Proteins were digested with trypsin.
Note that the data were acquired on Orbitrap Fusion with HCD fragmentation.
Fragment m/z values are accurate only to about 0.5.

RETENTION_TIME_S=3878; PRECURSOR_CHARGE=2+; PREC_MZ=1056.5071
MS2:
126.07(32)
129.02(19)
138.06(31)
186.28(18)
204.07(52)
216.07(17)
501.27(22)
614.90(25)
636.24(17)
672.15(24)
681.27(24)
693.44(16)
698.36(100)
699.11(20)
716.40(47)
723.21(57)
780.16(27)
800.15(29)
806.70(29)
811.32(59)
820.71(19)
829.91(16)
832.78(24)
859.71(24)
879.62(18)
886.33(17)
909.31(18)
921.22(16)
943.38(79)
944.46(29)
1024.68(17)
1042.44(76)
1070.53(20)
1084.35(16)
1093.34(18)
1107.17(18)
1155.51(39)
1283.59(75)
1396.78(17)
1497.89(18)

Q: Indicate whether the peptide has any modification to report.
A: Yes, it bears cyclisation to pyroglutamate on the N-terminus.

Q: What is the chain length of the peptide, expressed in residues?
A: 19 amino acid residues.

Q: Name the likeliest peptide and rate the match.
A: [Gln->pyro-Glu]-QFNQNTIQIVGYTDSTGSR [99%]

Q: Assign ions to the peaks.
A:
m/z 501.27: b4
m/z 698.36: b6-H2O or y13^2
m/z 716.40: b6
m/z 723.21: y7
m/z 806.70: y15^2
m/z 811.32: b7-H2O
m/z 886.33: y8
m/z 943.38: y9
m/z 944.46: y9 iso1
m/z 1042.44: y10
m/z 1070.53: b9
m/z 1155.51: y11
m/z 1283.59: y12
m/z 1396.78: y13
m/z 1497.89: y14

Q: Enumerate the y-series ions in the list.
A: y7, y8, y9, y10, y11, y12, y13, y14 and y15.

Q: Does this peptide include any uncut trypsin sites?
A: None.

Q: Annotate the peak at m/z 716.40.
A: m/z 716.40 is due to b6, that is, the first 6 residues (QFNQNT), charge 1+.